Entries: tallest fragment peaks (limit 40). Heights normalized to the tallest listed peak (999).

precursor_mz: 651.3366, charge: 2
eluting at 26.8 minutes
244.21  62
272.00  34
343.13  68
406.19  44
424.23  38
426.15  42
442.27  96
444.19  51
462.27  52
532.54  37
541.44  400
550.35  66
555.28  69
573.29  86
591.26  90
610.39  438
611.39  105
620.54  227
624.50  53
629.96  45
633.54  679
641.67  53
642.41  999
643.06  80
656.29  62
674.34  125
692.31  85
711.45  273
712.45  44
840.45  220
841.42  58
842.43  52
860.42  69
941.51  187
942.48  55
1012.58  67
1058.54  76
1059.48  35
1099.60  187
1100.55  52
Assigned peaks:
  642.41 precursor-H2O²⁺
  610.39 y6
  541.44 y11-H2O²⁺
  711.45 y7
  840.45 y8
  1099.60 y11
  941.51 y9
  674.34 b7-H2O
  611.39 y6 iso1
  442.27 y4
  591.26 b6
  573.29 b6-H2O
  692.31 b7
  1058.54 b11
  860.42 b9
  343.13 b4-H2O
  1012.58 y10
  550.35 y11²⁺
  244.21 y2
  841.42 y8 iso1
  942.48 y9 iso1
  462.27 b5
  1100.55 y11 iso1
  444.19 b5-H2O
  712.45 y7 iso1
  424.23 y4-H2O
  1059.48 b11 iso1
  272.00 b3-H2O
Suggested sequence: TTSATETPAPTPK
Certainty: 0.99
Modified residues: none; Calculated mass: 1300.6511 Da; Precursor error: +5.8 ppm; Bond coverage: 8 of 12; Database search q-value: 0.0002; Protein: Dihydrolipoamide acetyltransferase component of pyruvate dehydrogenase complex (BAE27_02755, A0A1E7YQM2); Residues: 92-104; Protein's organism: Acidithiobacillus caldus; Measured neutral mass: 1300.659 Da; Order not fixed by the main ion series: P8-A9, P10-T11, P12-K13

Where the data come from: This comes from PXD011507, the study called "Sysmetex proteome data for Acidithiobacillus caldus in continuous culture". Organism: Acidithiobacillus caldus. Conditions of this sample: strain: DSM 8584; genome: GCF_000175575.2; setting: axenic continuous culture, 38 °C; medium: Mackintosh basal salt medium with 5 mM potassium tetrathionate, pH 2.0. Proteins were digested with trypsin. Peptides were fragmented with CID and the spectra were recorded on LTQ Orbitrap Elite. Fragment masses are of low resolution, good to about 0.5 m/z.